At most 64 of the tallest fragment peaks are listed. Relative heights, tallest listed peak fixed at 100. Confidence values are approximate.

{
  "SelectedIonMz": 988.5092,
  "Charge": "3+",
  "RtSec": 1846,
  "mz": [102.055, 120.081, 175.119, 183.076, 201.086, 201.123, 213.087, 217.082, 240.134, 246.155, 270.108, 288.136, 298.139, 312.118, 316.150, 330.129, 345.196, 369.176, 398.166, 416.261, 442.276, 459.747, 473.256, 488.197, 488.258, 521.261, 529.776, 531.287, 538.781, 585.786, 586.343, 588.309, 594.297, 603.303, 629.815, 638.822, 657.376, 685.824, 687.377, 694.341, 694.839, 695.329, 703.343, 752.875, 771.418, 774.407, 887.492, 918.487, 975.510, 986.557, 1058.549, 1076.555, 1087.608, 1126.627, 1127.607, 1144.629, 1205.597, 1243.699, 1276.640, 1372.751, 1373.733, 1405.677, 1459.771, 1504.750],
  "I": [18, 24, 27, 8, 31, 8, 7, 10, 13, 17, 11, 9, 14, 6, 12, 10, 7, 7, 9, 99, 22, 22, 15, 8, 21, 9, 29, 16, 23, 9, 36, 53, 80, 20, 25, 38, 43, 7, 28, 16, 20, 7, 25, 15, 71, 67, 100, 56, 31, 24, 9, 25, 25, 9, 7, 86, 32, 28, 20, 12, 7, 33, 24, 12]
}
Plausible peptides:
- (tmt)-DQIANFGTEAEVSEVGTVLSVGDGIAR, near certain, 99%
Modifications: a TMT 6/10/11-plex tag on the N-terminus | Error: -1.0 ppm | Explained intensity: 72% | Bonds covered: 25 of 26 | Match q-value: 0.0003 | Protein's organism: Qipengyuania flava | Measured neutral mass: 2962.506 Da | Stretches of unproven order: G24-I25
Ions assigned:
887.49  y9
416.26  y4
1144.63  y12
771.42  b5
774.41  y8
918.49  b6
588.31  y6
657.38  b4
586.34  b3
1405.68  b11
1205.60  b9
201.09  int EA
975.51  b7
1243.70  y13
687.38  y7
175.12  y1
1076.56  b8
1087.61  y11
120.08  F immonium
1459.77  y15
986.56  y10
1276.64  b10
102.06  E immonium
246.16  y2
531.29  y5
473.26  b2
298.14  int EVS-H2O
1504.75  b12
316.15  int EVS
1372.75  y14
217.08  int SE
330.13  int EAE
1126.63  y12-H2O
1058.55  b8-H2O
201.12  int TV
183.08  int EA-H2O
1127.61  y12-NH3
345.20  b1
312.12  int EAE-H2O

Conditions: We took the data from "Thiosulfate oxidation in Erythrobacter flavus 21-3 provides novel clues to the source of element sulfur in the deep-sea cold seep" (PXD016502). Species sampled: Qipengyuania flava. Sample conditions: strain: 21-3; genome: CP032228; material: cells; genotype: wild type; medium: 2216E marine broth in artificial seawater. The enzyme used for digestion was trypsin. How were the spectra acquired? On Q Exactive Plus, using HCD.